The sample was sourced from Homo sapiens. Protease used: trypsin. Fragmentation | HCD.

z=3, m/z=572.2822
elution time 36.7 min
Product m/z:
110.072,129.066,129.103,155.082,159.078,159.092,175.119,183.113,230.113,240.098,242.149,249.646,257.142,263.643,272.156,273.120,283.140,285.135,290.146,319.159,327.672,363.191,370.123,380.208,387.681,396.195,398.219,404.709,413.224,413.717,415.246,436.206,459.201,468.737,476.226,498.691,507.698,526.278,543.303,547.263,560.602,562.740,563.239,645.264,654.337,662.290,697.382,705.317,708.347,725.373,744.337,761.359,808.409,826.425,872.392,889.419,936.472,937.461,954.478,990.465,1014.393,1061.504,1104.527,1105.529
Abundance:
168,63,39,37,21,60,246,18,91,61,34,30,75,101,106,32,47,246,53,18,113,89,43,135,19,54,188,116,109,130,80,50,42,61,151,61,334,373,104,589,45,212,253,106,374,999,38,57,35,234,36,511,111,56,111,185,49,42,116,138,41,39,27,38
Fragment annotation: y1 (175.119) | y2 (290.146) | y3 (476.226) | y4 (547.263) | y5 (662.290) | y6 (761.359) | y7 (889.419) | y8 (990.465) | y9 (1061.504) | b2 (285.135) | b3 (398.219) | b4 (526.278) | b4(2+) (263.643) | b5 (654.337) | b5(2+) (327.672) | b6 (725.373) | b6(2+) (363.191) | b7 (826.425) | b7(2+) (413.717) | b8 (954.478) | y2-NH3 (273.120) | y3-NH3 (459.201) | y5-NH3 (645.264) | y6-NH3 (744.337) | y7-NH3 (872.392) | y7-H2O(2+) (436.206) | b3-H2O (380.208) | b5-NH3(2+) (319.159) | b6-NH3 (708.347) | b7-H2O (808.409) | b7-H2O(2+) (404.709) | b8-H2O (936.472) | b8-NH3 (937.461) | b8-H2O(2+) (468.737) | a2 (257.142) | a6 (697.382) | int. TQ (230.113) | int. LQ (242.149) | immonium H (110.072) | immonium W (159.092)
Peptide: HFLQQATQVN[+0.9840]AWDR
How sure: 99%
Modifications: deamidation on N10
Molecular formula: C76H111N23O23
Precursor error: +1.4 ppm
Cleavages seen: 12 of 13
From protein: Nuclear pore glycoprotein p62 (NUP62, P37198)
Measured neutral mass: 1713.825 Da